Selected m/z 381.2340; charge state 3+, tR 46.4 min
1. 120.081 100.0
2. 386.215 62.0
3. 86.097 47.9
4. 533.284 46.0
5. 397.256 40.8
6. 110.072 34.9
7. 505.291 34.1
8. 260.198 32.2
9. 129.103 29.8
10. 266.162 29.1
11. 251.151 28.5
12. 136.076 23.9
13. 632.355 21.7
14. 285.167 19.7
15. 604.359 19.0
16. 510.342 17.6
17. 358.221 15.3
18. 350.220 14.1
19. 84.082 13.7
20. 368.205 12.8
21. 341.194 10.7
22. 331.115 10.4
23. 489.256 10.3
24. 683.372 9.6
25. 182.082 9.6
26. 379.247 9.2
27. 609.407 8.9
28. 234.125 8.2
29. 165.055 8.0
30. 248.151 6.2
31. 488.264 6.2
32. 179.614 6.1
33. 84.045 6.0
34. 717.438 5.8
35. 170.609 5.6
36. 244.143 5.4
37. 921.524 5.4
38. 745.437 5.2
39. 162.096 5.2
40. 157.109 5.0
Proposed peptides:
  RQTFVIHKL (99%)
Modified residues: none
Chemical formula: C53H88N16O12
Theoretical neutral mass: 1140.6768 Da
Mass error: +3.0 ppm
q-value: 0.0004
Protein match: Shugoshin 2 (SGO2, Q562F6)
Location: 535-543
Measured neutral mass: 1140.680 Da
Ions assigned:
ion	m/z
imm. Q-17	84.045
imm. K-17	84.082
imm. L/I	86.097
imm. H	110.072
imm. F	120.081
internal-IH	251.151
y(2)	260.198
internal-HK	266.162
b(2)	285.167
internal-VIH	350.220
a(3)	358.221
b(3)-18	368.205
y(3)-18	379.247
b(3)	386.215
y(3)	397.256
a(4)	505.291
y(4)	510.342
b(4)	533.284
a(5)	604.359
y(5)	609.407
b(5)	632.355
a(6)	717.438
b(6)	745.437

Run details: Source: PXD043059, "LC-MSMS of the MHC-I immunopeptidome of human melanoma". The origin of the sample is Homo sapiens. Experimental condition: extract: MHC class I immunoprecipitated peptides. Digestion enzyme: none used. Recorded on orbitrap.